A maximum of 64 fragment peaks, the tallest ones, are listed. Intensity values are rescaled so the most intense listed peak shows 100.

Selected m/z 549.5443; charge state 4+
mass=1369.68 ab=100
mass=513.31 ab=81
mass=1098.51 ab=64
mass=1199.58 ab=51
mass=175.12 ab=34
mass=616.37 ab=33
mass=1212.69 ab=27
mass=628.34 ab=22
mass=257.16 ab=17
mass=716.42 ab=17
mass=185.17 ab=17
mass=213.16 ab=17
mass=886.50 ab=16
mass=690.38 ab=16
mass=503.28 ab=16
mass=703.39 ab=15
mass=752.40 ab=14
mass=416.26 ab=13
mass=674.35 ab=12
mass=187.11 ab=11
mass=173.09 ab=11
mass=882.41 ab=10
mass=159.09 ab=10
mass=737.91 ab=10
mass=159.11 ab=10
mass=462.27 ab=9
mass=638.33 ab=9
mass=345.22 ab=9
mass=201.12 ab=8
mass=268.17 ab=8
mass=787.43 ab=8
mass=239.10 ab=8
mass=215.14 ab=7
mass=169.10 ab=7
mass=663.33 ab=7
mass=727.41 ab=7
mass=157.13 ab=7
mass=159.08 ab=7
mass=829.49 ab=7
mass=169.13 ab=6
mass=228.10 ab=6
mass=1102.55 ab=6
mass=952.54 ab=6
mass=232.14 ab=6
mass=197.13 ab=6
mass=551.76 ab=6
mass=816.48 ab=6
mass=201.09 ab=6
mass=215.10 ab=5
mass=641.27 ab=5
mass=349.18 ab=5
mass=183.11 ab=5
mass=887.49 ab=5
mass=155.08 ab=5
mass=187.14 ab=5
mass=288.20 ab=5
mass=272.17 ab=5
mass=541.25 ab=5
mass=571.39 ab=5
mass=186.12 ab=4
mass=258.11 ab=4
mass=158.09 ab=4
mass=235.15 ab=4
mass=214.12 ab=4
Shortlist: {"(cam)-IPVLHLHGSQDDVVDPALGR": "tentative"}
Fragment annotation:
| m/z | ion |
|---|---|
| 158.09 | y1-NH3 |
| 175.12 | y1 |
| 232.14 | y2 |
| 257.16 | y5^2 |
| 268.17 | b2 |
| 345.22 | y3 |
| 416.26 | y4 |
| 513.31 | y5 |
| 628.34 | y6 |
| 727.41 | y7 |
| 1369.68 | b12 |

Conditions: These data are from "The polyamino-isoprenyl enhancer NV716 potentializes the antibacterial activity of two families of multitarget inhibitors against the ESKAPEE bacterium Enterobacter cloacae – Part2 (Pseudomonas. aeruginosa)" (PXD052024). Material from Pseudomonas aeruginosa BWHPSA046 was analysed. The sample: strain: PAO1; material: total cell lysate; extract: streptavidin enrichment of desthiobiotin-clicked proteins. Proteins were proteolysed with trypsin. Which instrument? Q Exactive Plus. Where isotope peaks gave a fragment's charge, it was converted to its singly charged m/z.